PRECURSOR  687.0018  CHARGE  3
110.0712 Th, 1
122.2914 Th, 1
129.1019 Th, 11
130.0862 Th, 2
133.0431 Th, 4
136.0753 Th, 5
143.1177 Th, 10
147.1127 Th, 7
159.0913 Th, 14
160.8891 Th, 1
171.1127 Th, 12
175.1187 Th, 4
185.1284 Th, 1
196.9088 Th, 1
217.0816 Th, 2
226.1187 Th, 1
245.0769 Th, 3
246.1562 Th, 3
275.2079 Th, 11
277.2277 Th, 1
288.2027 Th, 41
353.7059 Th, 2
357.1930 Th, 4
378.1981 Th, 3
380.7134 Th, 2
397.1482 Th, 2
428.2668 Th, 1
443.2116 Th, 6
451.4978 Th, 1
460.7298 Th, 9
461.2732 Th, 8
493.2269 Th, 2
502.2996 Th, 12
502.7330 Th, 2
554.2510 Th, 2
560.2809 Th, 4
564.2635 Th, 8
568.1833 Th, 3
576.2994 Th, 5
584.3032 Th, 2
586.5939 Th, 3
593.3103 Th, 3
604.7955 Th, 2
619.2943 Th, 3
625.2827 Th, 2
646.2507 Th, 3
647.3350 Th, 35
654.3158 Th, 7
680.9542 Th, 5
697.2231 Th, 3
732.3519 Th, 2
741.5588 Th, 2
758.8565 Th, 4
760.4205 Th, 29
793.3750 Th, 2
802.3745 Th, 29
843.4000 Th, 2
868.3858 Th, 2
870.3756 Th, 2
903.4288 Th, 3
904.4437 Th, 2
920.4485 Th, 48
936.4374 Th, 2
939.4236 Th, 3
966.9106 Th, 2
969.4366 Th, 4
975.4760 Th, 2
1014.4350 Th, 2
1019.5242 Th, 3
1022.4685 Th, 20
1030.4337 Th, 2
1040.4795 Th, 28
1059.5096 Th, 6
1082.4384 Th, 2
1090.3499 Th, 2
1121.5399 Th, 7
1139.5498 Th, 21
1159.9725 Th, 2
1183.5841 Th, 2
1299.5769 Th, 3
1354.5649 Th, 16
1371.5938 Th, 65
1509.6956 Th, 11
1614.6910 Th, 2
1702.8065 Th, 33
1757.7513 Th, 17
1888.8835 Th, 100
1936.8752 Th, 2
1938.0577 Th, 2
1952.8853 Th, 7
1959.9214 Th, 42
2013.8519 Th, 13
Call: VAWVSH(+57.02)DSTVC(+57.02)LADADKK (favoured, 65%); else VAWVSHD(+57.02)STVC(+57.02)LADADKK (outside chance, 10%)
The peaks do not settle the modification site.
Peak assignments for the leading candidate: 147.1127 (y1), 275.2079 (y2), 461.2732 (y4), 576.2994 (y5), 647.3350 (y6), 760.4205 (y7), 380.7134 (y7^2+), 920.4485 (y8), 460.7298 (y8^2+), 1019.5242 (y9), 758.8565 (y13^2+), 802.3745 (y14^2+), 1702.8065 (y15), 1888.8835 (y16), 1959.9214 (y17), 171.1127 (b2), 357.1930 (b3), 939.4236 (b8), 1040.4795 (b9), 1139.5498 (b10), 1299.5769 (b11), 129.1019 (y1-18), 130.0862 (y1-17), 903.4288 (y8-17), 793.3750 (y14-18^2+), 843.4000 (y15-17^2+), 936.4374 (y16-17^2+), 1022.4685 (b9-18), 1121.5399 (b10-18), 143.1177 (a2), 185.1284 (int(LA)), 397.1482 (int(SH(+57.02)D)), 110.0712 (imm H), 133.0431 (imm C(cam)), 159.0913 (imm W)

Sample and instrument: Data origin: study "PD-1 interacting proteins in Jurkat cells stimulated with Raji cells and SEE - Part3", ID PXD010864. The analysed material came from Homo sapiens. The sample: strain: Jurkat T cells with Raji B cells; material: cell lysate; extract: Strep-Tactin affinity purification of PD-1 complexes. Proteolytic enzyme: trypsin. The data come from Orbitrap Fusion Lumos. Where isotope peaks gave a fragment's charge, it was converted to its singly charged m/z.